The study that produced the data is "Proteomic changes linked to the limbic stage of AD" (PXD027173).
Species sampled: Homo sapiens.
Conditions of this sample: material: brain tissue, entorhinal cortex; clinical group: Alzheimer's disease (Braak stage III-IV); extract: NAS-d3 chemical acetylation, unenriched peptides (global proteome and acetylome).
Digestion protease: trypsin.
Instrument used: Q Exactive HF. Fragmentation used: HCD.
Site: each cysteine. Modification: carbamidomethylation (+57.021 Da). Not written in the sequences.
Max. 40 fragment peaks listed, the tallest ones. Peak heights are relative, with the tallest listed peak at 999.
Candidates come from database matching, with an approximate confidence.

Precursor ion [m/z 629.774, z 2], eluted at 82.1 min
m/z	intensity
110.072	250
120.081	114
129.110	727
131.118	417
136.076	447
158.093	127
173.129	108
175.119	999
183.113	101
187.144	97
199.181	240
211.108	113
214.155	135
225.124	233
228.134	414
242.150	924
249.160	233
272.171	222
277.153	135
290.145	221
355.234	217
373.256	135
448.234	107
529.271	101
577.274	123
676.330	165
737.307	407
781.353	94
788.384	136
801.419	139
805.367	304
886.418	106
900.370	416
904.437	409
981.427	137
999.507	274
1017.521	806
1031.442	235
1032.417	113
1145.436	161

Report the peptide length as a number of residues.
It contains 9 residues.

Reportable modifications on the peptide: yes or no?
No modification to report.

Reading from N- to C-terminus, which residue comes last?
It is arginine (R).

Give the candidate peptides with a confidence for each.
INMYCELCR
Posterior probability: 99%

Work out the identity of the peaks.
* 175.119 = y1+
* 448.234 = y3+
* 577.274 = y4+
* 737.307 = y5+
* 900.370 = y6+
* 228.134 = b2+
* 158.093 = y1-NH3+
* 211.108 = b2-NH3+
* 136.076 = Y immonium

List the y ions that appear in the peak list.
y1, y3, y4, y5 and y6.

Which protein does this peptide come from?
E3 ubiquitin-protein ligase TRIM36 (TRIM36, Q9NQ86), residues 220 to 228.

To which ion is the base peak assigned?
m/z 175.119 is due to y1+, that is, the last residue (R), charge 1+.

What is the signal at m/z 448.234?
Identity of m/z 448.234: y3+ - the last 3 residues (LCR), charge 1+.